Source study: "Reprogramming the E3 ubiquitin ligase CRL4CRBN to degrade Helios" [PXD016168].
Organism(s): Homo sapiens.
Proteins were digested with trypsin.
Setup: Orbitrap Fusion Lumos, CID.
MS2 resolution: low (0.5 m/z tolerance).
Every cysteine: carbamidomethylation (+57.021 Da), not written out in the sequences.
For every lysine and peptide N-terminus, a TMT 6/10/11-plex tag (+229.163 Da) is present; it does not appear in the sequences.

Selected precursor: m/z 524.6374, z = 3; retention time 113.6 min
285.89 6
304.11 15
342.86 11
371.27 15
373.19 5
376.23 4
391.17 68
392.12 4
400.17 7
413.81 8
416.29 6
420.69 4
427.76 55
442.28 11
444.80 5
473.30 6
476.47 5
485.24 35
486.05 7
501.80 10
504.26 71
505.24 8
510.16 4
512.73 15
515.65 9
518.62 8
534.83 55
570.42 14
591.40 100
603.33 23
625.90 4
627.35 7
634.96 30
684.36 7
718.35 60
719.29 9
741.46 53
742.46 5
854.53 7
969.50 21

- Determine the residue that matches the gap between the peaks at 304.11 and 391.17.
  A gap of 87.06 fits serine (S), residue mass 87.03.

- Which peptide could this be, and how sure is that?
  #1 LVQGGGLDVLSER [99%]

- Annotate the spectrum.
  304.11  y2
391.17  y3
504.26  y4
603.33  y5
718.35  y6
416.29  y7++
444.80  y8++
473.30  y9++
501.80  y10++
442.28  b2
570.42  b3
627.35  b4
684.36  b5
342.86  b5++
741.46  b6
371.27  b6++
854.53  b7
427.76  b7++
969.50  b8
485.24  b8++
534.83  b9++
591.40  b10++
634.96  b11++
373.19  y3-H2O
625.90  b11-H2O++
518.62  parent-H2O+++
392.12  y3 isotope
505.24  y4 isotope
719.29  y6 isotope
742.46  b6 isotope